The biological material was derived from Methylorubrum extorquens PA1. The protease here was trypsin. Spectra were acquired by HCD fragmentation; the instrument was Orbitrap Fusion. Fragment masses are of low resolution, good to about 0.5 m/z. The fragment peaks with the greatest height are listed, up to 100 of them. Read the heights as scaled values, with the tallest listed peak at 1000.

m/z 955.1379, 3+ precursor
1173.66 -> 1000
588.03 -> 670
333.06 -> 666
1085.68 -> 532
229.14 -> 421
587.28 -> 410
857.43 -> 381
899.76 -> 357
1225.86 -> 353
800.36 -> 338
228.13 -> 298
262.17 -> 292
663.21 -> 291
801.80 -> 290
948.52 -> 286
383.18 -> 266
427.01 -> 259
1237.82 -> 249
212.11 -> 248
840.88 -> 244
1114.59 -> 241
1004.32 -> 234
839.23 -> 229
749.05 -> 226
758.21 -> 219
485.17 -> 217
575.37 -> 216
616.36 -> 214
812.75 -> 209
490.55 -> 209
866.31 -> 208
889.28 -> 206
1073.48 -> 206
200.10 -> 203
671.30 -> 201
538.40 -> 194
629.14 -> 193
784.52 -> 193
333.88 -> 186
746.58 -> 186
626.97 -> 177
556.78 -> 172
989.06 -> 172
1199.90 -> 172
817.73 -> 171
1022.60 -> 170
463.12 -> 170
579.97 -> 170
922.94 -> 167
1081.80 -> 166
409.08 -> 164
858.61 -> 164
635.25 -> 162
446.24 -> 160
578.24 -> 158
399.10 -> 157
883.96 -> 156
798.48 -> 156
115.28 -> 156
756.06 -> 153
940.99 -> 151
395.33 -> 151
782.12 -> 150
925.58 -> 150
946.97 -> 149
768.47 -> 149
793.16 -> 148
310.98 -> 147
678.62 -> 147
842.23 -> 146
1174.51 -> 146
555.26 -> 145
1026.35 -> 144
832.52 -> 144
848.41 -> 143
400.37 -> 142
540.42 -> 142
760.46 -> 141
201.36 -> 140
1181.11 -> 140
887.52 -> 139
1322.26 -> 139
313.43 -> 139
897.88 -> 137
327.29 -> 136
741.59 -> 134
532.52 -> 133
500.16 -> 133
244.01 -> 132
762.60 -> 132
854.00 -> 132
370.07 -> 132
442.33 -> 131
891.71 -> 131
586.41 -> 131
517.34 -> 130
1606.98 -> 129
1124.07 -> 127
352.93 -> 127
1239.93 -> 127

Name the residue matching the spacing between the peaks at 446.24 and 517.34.
Subtraction gives 71.10, which matches the residue mass of alanine (A) (71.04).

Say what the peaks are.
262.17: y2+ +DK | 333.06: y3+ +A | 446.24: y4+ +L | 517.34: y5+ +A | 588.03: y6+ +A | 948.52: y10+ | 1173.66: y12+ +PQ | 587.28: y12++ | 800.36: y16++ | 866.31: y17++ +M | 586.41: b7+ | 758.21: b9+ +TA | 857.43: b10+ +V | 500.16: y5-NH3+ | 1004.32: b11+ or y19++ | 858.61: b10+ isotope | 1174.51: y12+ isotope

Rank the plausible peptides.
AAVMGGVTAVFEMPNTNPQTTSAAALADK, very high

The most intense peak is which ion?
The identity of the m/z 1173.66 peak is y12+: the last 12 residues (PQTTSAAALADK), charge 1+.

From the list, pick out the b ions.
b7, b9 and b10.